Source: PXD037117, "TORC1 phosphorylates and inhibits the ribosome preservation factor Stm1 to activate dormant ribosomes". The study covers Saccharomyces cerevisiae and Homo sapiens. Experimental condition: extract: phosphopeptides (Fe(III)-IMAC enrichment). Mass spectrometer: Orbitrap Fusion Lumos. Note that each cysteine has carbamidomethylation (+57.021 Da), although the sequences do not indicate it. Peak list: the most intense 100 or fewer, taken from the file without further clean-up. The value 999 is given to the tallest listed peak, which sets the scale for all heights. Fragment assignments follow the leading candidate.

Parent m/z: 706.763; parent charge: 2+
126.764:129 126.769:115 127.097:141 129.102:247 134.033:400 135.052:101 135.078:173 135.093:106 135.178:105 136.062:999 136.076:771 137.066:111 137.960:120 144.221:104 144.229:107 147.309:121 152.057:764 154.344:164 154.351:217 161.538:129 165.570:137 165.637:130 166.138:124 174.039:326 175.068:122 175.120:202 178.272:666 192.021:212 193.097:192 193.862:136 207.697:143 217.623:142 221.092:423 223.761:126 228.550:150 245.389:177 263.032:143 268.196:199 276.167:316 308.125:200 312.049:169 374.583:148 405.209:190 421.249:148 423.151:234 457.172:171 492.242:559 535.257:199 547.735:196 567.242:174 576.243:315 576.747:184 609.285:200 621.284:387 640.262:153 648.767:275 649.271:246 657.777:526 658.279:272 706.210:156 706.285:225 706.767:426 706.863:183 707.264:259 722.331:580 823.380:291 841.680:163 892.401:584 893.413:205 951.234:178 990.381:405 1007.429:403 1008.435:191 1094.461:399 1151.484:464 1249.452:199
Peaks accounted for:
175.12,y1+
276.17,y2+
405.21,y3+
492.24,y4+
621.28,y5+
722.33,y6+
823.38,y7+
990.38,y8+
1249.45,y11+
221.09,b2+
308.13,b3+
423.15,b4+
892.40,y8-H3PO4+
1007.43,y9-H3PO4+
1094.46,y10-H3PO4+
547.74,y10-H3PO4++
1151.48,y11-H3PO4+
576.24,y11-H3PO4++
193.10,a2+
657.78,parent-H3PO4++
706.77,parent++
136.08,imm. Y
576.75,y11-H3PO4++ iso1
658.28,parent-H3PO4++ iso1
707.26,parent++ iso1
893.41,y8-H3PO4+ iso1
1008.44,y9-H3PO4+ iso1
Matches:
- YGSDS[+79.9663]TTESETR (fairly high, 95%)
PTMs: phosphorylation on S5; Formula: C52H82N15O29P; Calculated monoisotopic mass: 1411.5140 Da; Intensity explained: 48%